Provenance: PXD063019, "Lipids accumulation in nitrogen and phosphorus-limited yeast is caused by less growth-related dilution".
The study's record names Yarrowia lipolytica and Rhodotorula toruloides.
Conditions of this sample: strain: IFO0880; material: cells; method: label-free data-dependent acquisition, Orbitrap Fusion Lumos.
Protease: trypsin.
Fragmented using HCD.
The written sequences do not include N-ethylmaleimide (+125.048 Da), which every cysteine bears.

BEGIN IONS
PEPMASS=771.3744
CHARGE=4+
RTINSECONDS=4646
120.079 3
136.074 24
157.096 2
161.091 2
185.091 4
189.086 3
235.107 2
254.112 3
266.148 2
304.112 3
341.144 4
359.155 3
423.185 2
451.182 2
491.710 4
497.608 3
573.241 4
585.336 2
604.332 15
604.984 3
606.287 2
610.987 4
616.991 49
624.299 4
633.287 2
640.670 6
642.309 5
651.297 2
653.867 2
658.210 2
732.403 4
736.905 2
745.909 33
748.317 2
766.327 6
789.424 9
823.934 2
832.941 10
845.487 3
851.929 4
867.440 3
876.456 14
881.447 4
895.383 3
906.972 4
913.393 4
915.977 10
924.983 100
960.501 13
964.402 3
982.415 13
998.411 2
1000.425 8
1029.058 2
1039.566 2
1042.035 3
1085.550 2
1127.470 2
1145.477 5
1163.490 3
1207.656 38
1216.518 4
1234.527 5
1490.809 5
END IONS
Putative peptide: TSDFSLDFSYAPSSSPSVPAGHLFSTHLK
Match confidence: 99%
Explained intensity: 88%
Backbone bonds with an ion: 19 of 28
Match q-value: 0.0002
Protein: BY PROTMAP: gi|472582732|gb|EMS20403.1| protein of heat shock protein Hsp70 family [Rhodosporidium toruloides NP11] gi|647401986|emb|CDR48293.1| RHTO0S17e00562g1_1 [Rhodosporidium toruloides] (FGENESH: predicted gene_13.127, A0A0K3CT81)
Residues: 492-520
Taxon: Rhodotorula toruloides
Precursor neutral mass: 3081.468 Da
Order taken from the database: T1-S2, S5-L6, P16-S17, P19-A20, G21-H22, S25-K29
Peak assignments: 120.08 (imm(F)), 136.07 (imm(Y)), 157.10 (int. PS-CO), 161.09 (a2), 185.09 (int. PS), 189.09 (b2), 235.11 (int. FS), 304.11 (b3), 359.16 (int. PSSS), 423.19 (a4), 451.18 (b4), 497.61 (y14 3+), 585.34 (y5), 604.33 (y11 2+), 616.99 (y18 3+), 633.29 (b6-H2O), 640.67 (y19 3+), 651.30 (b6), 653.87 (y12 2+), 732.40 (y6), 736.91 (y14-H2O 2+), 745.91 (y14 2+), 748.32 (b7-H2O), 766.33 (b7), 789.42 (y15 2+), 823.93 (y16-H2O 2+), 832.94 (y16 2+), 845.49 (y7), 876.46 (y17 2+), 895.38 (b8-H2O), 913.39 (b8), 915.98 (y18-H2O 2+), 924.98 (y18 2+), 960.50 (y19 2+), 982.42 (b9-H2O), 1000.43 (b9), 1039.57 (y9), 1042.04 (y20 2+), 1085.55 (y21 2+), 1145.48 (b10-H2O), 1163.49 (b10), 1207.66 (y11), 1216.52 (b11-H2O), 1234.53 (b11), 1490.81 (y14)